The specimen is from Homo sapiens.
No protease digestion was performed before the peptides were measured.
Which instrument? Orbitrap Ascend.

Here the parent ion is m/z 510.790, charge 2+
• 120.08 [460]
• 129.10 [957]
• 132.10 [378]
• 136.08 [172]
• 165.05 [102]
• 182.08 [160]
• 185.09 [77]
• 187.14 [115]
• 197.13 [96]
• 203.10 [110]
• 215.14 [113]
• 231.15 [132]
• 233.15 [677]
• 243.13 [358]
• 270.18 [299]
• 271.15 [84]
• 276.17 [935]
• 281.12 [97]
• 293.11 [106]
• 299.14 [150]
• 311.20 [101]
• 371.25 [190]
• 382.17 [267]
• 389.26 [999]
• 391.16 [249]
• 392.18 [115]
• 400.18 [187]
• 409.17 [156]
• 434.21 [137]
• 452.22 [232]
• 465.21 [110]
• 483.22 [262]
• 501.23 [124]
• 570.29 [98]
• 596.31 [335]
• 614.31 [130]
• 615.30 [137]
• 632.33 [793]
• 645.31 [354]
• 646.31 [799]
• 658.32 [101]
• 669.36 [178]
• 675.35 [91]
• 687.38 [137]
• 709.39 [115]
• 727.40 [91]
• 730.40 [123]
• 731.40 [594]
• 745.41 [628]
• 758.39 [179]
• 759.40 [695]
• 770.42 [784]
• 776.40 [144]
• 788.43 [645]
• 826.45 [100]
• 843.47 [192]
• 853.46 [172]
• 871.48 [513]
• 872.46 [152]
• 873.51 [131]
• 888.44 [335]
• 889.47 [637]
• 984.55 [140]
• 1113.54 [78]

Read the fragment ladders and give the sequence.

Converting the precursor at m/z 510.790 (2+) to neutral mass gives 1019.565 Da.

Starting from water plus a proton (19.018), the y series reads from the C-terminus:
y1 132.10: +113.08 = L/I
y2 233.15: +101.05 = T
y(n) 632.33: +399.18 = residues left unassigned
y(n) 745.41: +113.08 = L/I
y(n) 873.51: +128.10 = K
Intact peptide (MH+) less the final y ion: 147.06 = F

From a start of one proton (1.007), the b ions read from the N-terminal end:
b2 276.17: +275.16 = tentatively F + K, order unknown
b3 389.26: +113.09 = L/I
b(n) 687.38: +298.12 = residues left unassigned
b(n) 788.43: +101.05 = T
b(n) 889.47: +101.04 = T
From the last b ion up to MH+ less water: 113.09 = L/I

That gives FKL[298.12 Da]TTL; these steps do not settle the rest. L = Leu or Ile.

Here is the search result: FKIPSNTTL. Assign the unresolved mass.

298.12 = PSN (calculated 298.128)
Total: 1019.565 Da calculated, 1019.565 Da from the precursor.

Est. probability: 0.99
Explained peaks:
- 389.26: b3
- 276.17: b2
- 632.33: y6
- 770.42: b7-18
- 233.15: y2
- 788.43: b7
- 889.47: b8
- 745.41: y7
- 871.48: b8-18
- 120.08: imm(F)
- 132.10: y1
- 371.25: b3-18
- 400.18: internal PSNT
- 872.46: b8-17
- 299.14: internal PSN
- 615.30: y6-17
- 687.38: b6
- 873.51: y8
- 614.31: y6-18
- 501.23: internal PSNTT
- 215.14: y2-18
- 203.10: internal TT
- 281.12: internal PSN-18
- 727.40: y7-18
- 185.09: internal PS